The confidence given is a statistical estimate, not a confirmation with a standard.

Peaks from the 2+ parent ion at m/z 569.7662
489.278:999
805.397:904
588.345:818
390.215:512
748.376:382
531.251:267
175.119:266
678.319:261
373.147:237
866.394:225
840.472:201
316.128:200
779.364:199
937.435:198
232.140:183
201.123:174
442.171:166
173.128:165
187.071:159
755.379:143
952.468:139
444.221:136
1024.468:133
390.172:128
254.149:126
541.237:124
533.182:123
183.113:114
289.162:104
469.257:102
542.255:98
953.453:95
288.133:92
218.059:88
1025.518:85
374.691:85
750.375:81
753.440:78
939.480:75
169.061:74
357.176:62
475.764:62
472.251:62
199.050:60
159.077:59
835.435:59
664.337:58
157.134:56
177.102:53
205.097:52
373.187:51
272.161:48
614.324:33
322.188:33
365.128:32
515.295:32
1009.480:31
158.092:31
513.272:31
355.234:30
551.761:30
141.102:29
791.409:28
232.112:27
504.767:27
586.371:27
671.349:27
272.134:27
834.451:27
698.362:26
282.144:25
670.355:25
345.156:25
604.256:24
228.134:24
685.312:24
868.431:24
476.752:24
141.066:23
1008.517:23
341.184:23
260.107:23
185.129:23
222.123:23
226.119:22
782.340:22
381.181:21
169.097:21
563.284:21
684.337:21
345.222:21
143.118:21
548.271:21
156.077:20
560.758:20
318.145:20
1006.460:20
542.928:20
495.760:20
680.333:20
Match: EGFGC[Carbamidomethyl]VVTNR
ID confidence: fairly confident
Mods: carbamidomethylation on C5
Theoretical neutral mass: 1137.5237 Da
Error: -5.1 ppm
Explained intensity: 52%
Bond coverage: 8 of 9
Source protein: SERPINE1 mRNA-binding protein 1 (SERBP1, Q8NC51)
Protein positions: 7-16
Neutral mass: 1137.518 Da
Order not fixed by the main ion series: V7-T8
Peak labels: 175.119 -> y1; 289.162 -> y2; 489.278 -> y4; 588.345 -> y5; 748.376 -> y6; 374.691 -> y6 2+; 805.397 -> y7; 952.468 -> y8; 1009.480 -> y9; 187.071 -> b2; 158.092 -> y1-NH3; 272.134 -> y2-NH3; 373.187 -> y3-NH3; 472.251 -> y4-NH3; 169.061 -> b2-H2O; 316.128 -> b3-H2O; 373.147 -> b4-H2O; 533.182 -> b5-H2O; 159.077 -> a2; 560.758 -> precursor-H2O 2+; 173.128 -> VT-CO internal; 177.102 -> GF-CO internal; 183.113 -> VT-H2O internal; 201.123 -> VT internal; 205.097 -> GF internal; 218.059 -> GC[Carbamidomethyl] internal; 232.112 -> C[Carbamidomethyl]V-CO internal; 260.107 -> C[Carbamidomethyl]V internal; 365.128 -> FGC[Carbamidomethyl] internal

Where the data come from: Material from Homo sapiens was analysed. Fragmentation = HCD.